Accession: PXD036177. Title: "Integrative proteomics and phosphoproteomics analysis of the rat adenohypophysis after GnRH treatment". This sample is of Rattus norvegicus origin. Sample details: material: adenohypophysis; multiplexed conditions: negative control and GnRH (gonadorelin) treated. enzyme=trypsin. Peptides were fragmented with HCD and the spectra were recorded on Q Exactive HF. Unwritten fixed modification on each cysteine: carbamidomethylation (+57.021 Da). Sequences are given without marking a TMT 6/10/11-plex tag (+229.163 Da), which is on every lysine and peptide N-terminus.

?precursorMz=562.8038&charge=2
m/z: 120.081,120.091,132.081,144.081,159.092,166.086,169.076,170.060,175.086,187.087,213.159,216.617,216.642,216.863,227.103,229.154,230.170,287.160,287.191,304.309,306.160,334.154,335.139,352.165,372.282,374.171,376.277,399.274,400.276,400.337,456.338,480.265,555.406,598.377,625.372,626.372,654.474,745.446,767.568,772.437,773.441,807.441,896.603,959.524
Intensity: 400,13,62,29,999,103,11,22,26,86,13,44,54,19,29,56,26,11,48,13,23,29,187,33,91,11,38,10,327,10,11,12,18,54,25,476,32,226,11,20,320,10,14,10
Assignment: GIPEFWF
P(correct): 95%
Runners-up: n/a
Modified residues: only the fixed ones
Theoretical neutral mass: 1123.5905 Da
Precursor error: +2.2 ppm
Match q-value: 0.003
Source protein: Nucleosome assembly protein 1-like 4 (Nap1l4, Q5U2Z3)
Protein positions: 158-164
Protein's organism: Rattus norvegicus
Termini: one end was not made by the enzyme
Order not shown by the fragments: P3-E4
Explained peaks: 159.092 immonium W; 626.372 b4+; 120.081 immonium F; 400.276 b2+; 773.441 b5+; 745.446 a5+; 166.086 y1+; 372.282 a2+; 598.377 a4+; 287.191 b1+; 352.165 y2+; 334.154 y2-H2O+; 227.103 int(PE); 230.170 whole tag; 374.171 int(PEF); 959.524 b6+